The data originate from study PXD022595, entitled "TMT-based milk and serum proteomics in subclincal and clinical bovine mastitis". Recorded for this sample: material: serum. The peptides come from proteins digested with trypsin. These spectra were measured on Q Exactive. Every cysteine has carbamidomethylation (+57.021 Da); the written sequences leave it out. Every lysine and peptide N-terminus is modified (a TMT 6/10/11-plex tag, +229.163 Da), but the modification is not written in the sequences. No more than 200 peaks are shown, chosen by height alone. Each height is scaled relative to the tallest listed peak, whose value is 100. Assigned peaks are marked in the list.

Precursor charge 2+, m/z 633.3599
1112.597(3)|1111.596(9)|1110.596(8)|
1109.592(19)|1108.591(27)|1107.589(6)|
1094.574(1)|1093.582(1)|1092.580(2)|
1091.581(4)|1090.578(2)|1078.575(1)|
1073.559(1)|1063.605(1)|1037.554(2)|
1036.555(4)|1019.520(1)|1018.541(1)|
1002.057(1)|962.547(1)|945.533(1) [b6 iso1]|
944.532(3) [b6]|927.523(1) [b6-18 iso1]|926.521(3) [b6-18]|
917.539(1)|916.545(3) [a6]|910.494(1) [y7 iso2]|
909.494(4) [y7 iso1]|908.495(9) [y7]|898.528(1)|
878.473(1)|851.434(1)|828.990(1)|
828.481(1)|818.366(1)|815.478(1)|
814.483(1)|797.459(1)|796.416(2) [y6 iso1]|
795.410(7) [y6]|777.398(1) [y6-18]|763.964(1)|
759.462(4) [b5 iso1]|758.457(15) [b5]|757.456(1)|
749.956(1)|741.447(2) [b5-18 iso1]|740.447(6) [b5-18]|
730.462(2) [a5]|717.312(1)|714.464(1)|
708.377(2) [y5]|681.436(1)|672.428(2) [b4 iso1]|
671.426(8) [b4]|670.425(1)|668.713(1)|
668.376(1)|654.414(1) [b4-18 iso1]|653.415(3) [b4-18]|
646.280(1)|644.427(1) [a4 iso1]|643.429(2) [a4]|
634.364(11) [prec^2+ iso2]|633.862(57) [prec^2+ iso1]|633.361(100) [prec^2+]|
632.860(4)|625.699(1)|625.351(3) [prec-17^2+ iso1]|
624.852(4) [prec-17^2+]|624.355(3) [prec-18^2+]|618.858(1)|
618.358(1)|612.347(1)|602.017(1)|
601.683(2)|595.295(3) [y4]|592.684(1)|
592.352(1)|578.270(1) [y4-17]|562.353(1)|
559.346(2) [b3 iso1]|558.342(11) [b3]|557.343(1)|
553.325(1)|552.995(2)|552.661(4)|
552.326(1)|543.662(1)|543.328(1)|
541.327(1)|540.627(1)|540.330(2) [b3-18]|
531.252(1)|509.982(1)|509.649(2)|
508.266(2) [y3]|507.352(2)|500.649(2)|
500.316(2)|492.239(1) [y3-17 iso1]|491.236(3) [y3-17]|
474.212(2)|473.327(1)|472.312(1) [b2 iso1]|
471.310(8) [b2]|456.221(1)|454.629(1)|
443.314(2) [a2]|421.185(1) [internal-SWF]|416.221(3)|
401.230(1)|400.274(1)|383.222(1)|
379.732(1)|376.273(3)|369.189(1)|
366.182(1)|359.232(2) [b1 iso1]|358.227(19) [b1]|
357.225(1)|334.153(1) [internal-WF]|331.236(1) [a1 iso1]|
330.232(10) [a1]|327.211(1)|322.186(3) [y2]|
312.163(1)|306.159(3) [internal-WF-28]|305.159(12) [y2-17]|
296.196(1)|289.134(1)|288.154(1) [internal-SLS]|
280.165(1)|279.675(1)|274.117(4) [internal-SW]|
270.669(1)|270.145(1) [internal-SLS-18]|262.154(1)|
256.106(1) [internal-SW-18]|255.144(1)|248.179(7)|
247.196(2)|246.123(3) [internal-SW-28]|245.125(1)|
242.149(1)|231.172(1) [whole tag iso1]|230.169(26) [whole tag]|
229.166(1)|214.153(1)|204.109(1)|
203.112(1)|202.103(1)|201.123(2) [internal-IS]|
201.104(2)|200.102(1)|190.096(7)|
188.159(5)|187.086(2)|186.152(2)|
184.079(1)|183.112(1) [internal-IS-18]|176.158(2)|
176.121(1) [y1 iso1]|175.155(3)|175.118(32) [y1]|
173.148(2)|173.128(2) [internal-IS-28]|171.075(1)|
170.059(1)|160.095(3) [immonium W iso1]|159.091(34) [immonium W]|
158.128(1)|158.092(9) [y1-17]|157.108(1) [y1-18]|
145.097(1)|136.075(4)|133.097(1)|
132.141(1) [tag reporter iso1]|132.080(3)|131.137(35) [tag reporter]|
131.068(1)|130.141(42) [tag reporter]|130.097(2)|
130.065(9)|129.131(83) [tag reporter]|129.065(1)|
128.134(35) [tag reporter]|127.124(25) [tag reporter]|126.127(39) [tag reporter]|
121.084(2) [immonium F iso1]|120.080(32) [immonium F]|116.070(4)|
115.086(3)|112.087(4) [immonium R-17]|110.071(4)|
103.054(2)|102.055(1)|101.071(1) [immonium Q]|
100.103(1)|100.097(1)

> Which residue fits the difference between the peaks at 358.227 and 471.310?
The gap comes to 113.083. The residue that fits is leucine or isoleucine (L/I), residue mass 113.084.

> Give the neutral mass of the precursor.
The neutral mass is 1264.705 Da, from (m/z − 1.00728) × 2.

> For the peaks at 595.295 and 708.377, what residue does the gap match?
With a residue mass of 113.084, leucine or isoleucine (L/I) matches the gap of 113.082.

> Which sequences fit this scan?
QISLSWFR
Estimated confidence: 0.90